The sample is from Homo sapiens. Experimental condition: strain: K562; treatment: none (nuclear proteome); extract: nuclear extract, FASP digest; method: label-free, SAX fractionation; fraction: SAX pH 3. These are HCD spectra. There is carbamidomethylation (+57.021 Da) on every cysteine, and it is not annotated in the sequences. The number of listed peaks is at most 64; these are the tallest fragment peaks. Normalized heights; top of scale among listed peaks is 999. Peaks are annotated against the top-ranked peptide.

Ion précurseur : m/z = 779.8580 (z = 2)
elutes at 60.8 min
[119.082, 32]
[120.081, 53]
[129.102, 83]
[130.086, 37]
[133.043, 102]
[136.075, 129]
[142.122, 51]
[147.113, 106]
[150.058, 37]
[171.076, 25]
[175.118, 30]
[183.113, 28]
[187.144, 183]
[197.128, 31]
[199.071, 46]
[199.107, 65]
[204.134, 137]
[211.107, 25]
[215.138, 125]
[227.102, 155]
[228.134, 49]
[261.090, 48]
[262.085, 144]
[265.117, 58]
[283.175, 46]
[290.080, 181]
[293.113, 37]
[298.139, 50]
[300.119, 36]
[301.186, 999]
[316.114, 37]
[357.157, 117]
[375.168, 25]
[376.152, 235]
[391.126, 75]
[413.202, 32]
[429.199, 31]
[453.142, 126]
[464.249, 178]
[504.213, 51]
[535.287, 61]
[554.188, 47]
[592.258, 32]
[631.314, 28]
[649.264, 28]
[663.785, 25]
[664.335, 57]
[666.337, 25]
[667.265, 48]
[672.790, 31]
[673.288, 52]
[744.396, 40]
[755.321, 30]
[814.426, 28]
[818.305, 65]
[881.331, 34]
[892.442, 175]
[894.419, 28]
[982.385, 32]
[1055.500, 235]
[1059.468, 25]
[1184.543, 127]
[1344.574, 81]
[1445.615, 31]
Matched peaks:
147.113,y1 +K
204.134,y2 +G
301.186,y3 +P
464.249,y4 +Y
535.287,y5 +A
892.442,y8 +LDE
1055.500,y9 +Y
1184.543,y10 +E
1344.574,y11 +C
672.790,y11++
1445.615,y12 +T
215.138,b2 +IT
375.168,b3 +C
504.213,b4 +E
129.102,y1-H2O
130.086,y1-NH3
283.175,y3-H2O
663.785,y11-H2O++
197.128,b2-H2O
357.157,b3-H2O
649.264,b5-H2O
187.144,a2
262.085,internal TC
265.117,internal EY-CO
290.080,internal CE
293.113,internal EY
316.114,internal DEA
391.126,internal TCE
429.199,internal LDEA
453.142,internal CEY
554.188,internal TCEY
133.043,immonium C(cam)
136.075,immonium Y
Candidates, best first: {"ITCEYLDEAYPGK": "99%"}
Modifications: only the fixed ones; Calculated mass: 1557.7021 Da; Precursor mass error: -0.4 ppm; Explained intensity: 72%; From protein: Glutathione S-transferase omega-1 (GSTO1, P78417); Protein positions: 88-100; Taxon: Homo sapiens; Neutral mass: 1557.701 Da